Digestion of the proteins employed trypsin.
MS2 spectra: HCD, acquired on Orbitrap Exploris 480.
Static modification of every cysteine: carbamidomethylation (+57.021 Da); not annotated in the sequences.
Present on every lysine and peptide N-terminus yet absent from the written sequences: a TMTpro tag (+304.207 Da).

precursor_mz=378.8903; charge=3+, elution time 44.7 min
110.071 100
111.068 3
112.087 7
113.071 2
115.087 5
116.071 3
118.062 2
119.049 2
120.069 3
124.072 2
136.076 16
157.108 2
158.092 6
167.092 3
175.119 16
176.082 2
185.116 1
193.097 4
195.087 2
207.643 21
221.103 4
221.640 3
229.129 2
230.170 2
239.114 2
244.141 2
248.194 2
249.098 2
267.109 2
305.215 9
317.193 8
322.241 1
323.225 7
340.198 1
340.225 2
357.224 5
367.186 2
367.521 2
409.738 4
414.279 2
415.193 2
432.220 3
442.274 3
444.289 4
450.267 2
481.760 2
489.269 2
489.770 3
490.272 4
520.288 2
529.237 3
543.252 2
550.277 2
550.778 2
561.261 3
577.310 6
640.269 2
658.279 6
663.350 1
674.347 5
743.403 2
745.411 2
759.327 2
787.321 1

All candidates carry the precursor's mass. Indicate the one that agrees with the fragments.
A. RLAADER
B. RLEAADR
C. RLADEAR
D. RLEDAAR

(D)
How many b and y ions does each candidate match? 4 for A, 4 for B, 4 for C and 6 for D.

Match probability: 99%
Fragment annotation:
m/z 175.119: y1
m/z 317.193: y3
m/z 432.220: y4
m/z 561.261: y5
m/z 674.347: y6
m/z 409.738: b4^2
m/z 157.108: y1-H2O
m/z 158.092: y1-NH3
m/z 229.129: y2-NH3
m/z 415.193: y4-NH3
m/z 543.252: y5-H2O
m/z 112.087: immonium R-NH3
m/z 305.215: cleaved tag